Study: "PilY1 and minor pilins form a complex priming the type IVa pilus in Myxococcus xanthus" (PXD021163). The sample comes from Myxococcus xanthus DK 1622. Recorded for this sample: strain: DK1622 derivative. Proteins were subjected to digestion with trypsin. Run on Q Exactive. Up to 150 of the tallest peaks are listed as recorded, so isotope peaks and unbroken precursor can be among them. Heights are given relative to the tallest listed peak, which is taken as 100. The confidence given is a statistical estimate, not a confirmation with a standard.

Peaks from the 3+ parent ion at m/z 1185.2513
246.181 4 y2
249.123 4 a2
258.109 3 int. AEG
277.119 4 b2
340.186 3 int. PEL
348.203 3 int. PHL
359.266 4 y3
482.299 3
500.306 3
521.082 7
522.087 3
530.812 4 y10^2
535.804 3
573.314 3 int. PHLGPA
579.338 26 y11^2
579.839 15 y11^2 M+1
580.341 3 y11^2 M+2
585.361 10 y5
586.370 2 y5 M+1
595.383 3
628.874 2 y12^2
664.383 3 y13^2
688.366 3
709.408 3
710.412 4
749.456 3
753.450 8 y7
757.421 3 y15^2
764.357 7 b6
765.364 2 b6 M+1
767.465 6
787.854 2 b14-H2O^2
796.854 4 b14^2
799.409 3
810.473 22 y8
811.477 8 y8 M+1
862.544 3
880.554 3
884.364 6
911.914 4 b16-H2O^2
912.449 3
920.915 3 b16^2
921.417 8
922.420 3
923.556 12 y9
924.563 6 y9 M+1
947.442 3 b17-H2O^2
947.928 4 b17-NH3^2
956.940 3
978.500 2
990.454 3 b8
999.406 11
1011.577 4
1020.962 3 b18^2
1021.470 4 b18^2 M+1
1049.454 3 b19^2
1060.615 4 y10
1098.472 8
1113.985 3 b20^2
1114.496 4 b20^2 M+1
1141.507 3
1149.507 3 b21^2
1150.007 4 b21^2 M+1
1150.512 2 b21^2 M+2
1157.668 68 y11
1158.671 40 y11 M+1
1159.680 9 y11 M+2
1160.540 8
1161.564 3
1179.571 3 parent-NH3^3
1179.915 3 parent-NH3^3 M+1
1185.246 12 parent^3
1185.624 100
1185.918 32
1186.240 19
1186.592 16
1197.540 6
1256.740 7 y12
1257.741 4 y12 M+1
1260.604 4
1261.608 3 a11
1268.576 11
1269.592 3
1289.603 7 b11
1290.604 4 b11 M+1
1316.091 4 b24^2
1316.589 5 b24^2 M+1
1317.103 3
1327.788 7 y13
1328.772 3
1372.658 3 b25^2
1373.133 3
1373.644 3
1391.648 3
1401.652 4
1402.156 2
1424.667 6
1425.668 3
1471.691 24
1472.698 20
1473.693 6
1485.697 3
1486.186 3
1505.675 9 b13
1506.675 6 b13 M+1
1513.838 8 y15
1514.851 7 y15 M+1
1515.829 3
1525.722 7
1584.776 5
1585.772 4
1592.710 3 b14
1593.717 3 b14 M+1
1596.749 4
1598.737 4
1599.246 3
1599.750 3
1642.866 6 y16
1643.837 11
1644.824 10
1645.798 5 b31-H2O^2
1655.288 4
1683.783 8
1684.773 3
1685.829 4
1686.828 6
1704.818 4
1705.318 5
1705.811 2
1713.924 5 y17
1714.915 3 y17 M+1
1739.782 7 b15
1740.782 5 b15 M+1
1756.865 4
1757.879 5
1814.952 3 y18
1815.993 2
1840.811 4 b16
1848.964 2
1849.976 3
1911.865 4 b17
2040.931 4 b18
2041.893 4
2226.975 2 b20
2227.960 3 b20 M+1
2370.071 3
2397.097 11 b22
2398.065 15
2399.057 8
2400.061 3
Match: FETETRPEAVETDSFTAEGEAVPHLGPAPELVK
How sure: 0.99
Next best: none
Theoretical neutral mass: 3552.7260 Da | Share of listed intensity explained: 48% | Order not fixed by the main ion series: F1-E2, T3-R6, P7-E8, A9-E11, T12-D13, P27-A28, P29-E30, V32-K33